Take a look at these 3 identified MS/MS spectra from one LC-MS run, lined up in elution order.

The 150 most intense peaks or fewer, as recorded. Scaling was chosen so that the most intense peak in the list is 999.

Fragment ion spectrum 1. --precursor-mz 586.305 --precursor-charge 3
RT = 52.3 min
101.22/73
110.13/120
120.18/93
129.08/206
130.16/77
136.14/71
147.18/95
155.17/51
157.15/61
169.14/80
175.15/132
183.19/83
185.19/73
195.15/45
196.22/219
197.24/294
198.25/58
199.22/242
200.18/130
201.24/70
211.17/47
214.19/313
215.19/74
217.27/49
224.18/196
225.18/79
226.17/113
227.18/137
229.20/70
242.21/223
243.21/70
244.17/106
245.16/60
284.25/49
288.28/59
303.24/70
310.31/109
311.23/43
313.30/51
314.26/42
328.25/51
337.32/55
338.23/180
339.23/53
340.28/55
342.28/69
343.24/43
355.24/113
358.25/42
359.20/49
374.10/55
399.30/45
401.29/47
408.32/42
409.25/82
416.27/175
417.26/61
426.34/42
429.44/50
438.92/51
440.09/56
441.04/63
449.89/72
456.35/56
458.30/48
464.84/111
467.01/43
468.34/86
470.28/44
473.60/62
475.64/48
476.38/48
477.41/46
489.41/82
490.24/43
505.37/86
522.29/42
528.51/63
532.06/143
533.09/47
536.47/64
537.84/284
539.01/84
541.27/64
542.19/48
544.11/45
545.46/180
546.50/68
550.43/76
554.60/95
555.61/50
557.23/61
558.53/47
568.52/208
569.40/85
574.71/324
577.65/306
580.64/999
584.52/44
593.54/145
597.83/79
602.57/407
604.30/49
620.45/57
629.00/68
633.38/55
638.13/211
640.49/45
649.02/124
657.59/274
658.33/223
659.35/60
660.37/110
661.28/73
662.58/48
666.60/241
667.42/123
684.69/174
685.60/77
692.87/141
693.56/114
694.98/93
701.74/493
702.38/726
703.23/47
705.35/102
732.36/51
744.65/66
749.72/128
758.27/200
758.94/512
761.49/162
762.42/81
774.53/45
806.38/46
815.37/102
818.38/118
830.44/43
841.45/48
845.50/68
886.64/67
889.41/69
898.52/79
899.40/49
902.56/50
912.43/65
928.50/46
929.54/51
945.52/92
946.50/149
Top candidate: QLIAQSW(+31.99)HTDEIRK (confidence 85%)
Peak assignments:
* 110.13 = imm H
* 147.18 = y1
* 214.19 = a2
* 224.18 = b2-H2O
* 242.21 = b2
* 303.24 = y2
* 338.23 = b3-NH3
* 355.24 = b3
* 409.25 = b4-NH3
* 416.27 = y3
* 417.26 = y3 M+1
* 426.34 = b4
* 545.46 = y4
* 546.50 = y4 M+1
* 580.64 = parent-H2O^3+
* 602.57 = y9^2+
* 660.37 = y5
* 666.60 = y10^2+
* 701.74 = y11^2+
* 761.49 = y6
* 762.42 = y6 M+1
* 898.52 = y7
* 899.40 = y7 M+1

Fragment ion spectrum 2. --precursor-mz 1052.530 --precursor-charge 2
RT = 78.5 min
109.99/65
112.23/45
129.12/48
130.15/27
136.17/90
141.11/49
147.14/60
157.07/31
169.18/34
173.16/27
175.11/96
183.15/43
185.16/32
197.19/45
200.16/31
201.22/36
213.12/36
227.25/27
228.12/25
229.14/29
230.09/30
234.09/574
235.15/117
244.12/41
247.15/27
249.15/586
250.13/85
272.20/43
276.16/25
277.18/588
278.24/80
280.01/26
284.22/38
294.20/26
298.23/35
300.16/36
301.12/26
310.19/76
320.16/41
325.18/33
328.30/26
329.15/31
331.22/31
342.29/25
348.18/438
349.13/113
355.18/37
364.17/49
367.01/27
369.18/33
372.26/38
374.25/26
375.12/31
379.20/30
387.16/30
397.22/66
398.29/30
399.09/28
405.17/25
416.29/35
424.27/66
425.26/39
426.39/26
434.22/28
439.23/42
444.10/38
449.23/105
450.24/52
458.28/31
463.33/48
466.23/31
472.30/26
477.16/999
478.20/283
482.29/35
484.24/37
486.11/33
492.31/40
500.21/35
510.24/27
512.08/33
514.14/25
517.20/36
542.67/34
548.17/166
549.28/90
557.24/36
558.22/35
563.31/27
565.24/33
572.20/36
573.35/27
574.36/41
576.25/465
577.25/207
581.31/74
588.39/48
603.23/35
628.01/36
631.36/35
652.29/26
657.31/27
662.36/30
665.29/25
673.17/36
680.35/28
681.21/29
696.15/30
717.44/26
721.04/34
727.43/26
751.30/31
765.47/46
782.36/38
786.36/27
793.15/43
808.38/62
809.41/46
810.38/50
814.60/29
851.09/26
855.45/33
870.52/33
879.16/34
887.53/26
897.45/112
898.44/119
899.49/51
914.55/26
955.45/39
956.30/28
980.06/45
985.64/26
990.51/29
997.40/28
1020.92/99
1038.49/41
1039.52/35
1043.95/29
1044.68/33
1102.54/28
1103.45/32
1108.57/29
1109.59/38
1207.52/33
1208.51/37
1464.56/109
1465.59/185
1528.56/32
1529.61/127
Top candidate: (+26.02)-IHAEVPLSEM(+15.99)FGYATQLR (confidence 90%)
Peak assignments:
* 109.99 = imm H
* 136.17 = imm Y
* 157.07 = y1-H2O
* 175.11 = y1
* 249.15 = a2
* 277.18 = b2
* 320.16 = a3
* 348.18 = b3
* 416.29 = y3
* 449.23 = a4
* 477.16 = b4
* 478.20 = b4 M+1
* 517.20 = y4
* 548.17 = a5
* 576.25 = b5
* 577.25 = b5 M+1
* 588.39 = y5
* 751.30 = y6
* 786.36 = b7
* 808.38 = y7
* 855.45 = b8-H2O
* 955.45 = y8
* 956.30 = y8 M+1
* 1102.54 = y9

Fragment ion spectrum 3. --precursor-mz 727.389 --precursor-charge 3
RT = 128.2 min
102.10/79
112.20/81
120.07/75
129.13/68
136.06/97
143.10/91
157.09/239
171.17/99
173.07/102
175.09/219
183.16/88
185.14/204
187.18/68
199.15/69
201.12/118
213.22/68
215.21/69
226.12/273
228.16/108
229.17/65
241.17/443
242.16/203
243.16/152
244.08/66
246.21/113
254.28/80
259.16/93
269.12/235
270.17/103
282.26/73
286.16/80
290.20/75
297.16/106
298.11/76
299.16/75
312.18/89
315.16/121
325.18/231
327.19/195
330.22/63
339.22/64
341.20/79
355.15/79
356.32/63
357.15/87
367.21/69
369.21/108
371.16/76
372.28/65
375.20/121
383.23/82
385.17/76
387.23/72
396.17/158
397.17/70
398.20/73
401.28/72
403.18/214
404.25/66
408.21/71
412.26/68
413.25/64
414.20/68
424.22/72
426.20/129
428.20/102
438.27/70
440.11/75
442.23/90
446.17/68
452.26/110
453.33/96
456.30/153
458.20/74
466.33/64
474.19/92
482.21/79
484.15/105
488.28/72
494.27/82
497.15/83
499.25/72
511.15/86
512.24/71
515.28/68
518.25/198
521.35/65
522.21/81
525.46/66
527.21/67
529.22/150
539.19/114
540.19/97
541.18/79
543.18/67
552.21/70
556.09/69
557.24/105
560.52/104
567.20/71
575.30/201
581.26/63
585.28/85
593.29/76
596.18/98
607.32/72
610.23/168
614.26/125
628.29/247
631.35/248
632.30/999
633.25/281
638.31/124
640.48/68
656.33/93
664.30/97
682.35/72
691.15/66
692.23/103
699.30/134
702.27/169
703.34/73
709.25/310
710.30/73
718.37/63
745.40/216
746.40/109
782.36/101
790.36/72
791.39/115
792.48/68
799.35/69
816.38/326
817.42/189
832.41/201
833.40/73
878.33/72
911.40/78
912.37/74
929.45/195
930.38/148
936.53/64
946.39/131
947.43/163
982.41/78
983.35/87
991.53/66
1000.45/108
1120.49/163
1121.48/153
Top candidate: ALGIAEHVSLELN(+0.98)SIGSLEAR (confidence 90%)
Peak assignments:
* 157.09 = a2 or y1-H2O
* 175.09 = y1
* 185.14 = b2
* 228.16 = y2-H2O
* 246.21 = y2
* 327.19 = a4
* 355.15 = b4
* 357.15 = y3-H2O
* 375.20 = y3
* 396.17 = b8^2+
* 408.21 = b5-H2O
* 426.20 = b5
* 488.28 = y4
* 557.24 = y5-H2O
* 575.30 = y5
* 614.26 = y6-H2O
* 632.30 = y6
* 633.25 = y6 M+1
* 709.25 = b14-H2O^2+
* 718.37 = b14^2+
* 745.40 = y7
* 746.40 = y7 M+1
* 791.39 = b8
* 792.48 = b8 M+1
* 832.41 = y8
* 833.40 = y8 M+1
* 929.45 = y9-H2O
* 947.43 = y9
* 991.53 = b10
* 1120.49 = b11

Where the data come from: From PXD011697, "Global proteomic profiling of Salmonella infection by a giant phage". Sample source (organism): Salmonella phage SPN3US. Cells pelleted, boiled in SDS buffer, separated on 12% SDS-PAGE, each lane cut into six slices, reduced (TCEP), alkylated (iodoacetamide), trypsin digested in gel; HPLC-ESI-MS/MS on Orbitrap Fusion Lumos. Sample conditions: material: cells; medium: M9CA medium with glucose. Cleaved with trypsin. The data come from Orbitrap Fusion Lumos. Fragment masses are of low resolution, good to about 0.5 m/z.